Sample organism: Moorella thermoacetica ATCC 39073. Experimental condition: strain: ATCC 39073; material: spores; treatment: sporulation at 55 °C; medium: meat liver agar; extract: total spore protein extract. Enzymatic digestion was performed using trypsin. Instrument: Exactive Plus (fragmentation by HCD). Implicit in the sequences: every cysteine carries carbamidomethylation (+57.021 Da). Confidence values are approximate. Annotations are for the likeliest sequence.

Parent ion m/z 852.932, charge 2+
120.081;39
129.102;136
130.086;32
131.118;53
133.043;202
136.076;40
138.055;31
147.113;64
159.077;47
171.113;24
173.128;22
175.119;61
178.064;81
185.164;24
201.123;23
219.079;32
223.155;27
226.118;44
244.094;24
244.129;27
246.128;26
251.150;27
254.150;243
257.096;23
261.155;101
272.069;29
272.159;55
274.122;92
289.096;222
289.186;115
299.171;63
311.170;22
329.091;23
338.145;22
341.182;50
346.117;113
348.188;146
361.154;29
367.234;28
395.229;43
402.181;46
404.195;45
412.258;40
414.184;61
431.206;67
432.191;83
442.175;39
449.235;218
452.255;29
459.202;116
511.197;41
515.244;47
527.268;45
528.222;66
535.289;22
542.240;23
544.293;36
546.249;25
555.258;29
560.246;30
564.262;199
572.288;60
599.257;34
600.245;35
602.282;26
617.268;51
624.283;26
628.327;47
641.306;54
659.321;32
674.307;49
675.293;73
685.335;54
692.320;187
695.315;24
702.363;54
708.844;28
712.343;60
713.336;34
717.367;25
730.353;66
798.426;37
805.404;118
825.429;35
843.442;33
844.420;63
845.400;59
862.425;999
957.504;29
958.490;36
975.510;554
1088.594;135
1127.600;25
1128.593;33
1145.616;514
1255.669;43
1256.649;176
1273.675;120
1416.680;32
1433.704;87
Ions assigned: 147.113 [y1], 261.155 [y2], 348.188 [y3], 449.235 [y4], 564.262 [y5], 692.320 [y6], 805.404 [y7], 862.425 [y8], 975.510 [y9], 1088.594 [y10], 1145.616 [y11], 1273.675 [y12], 1433.704 [y13], 159.077 [b2], 272.159 [b3], 432.191 [b4], 560.246 [b5], 617.268 [b6], 730.353 [b7], 843.442 [b8], 129.102 [y1-H2O], 130.086 [y1-NH3], 244.129 [y2-NH3], 546.249 [y5-H2O], 674.307 [y6-H2O], 675.293 [y6-NH3], 845.400 [y8-NH3], 957.504 [y9-H2O], 958.490 [y9-NH3], 1127.600 [y11-H2O], 1128.593 [y11-NH3], 1255.669 [y12-H2O], 1416.680 [y13-NH3], 708.844 [y13-NH3^2], 254.150 [b3-H2O], 414.184 [b4-H2O], 542.240 [b5-H2O], 599.257 [b6-H2O], 600.245 [b6-NH3], 712.343 [b7-H2O], 825.429 [b8-H2O], 404.195 [a4], 702.363 [a7], 844.420 [p-NH3^2], 171.113 [int GL], 173.128 [int SL-CO], 201.123 [int SL], 244.094 [int QD], 246.128 [int LC-CO], 274.122 [int LC], 289.096 [int CQ], 299.171 [int QGL], 346.117 [int CQG], 361.154 [int SLC], 402.181 [int LCQ], 412.258 [int QGLI], 459.202 [int LCQG], 133.043 [immonium C(cam)]
Best hit: ASLCQGLIGLQDTSNK [0.99]
Modified residues: only the fixed ones; Bonds covered: 14 of 15; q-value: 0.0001; Neutral mass: 1703.849 Da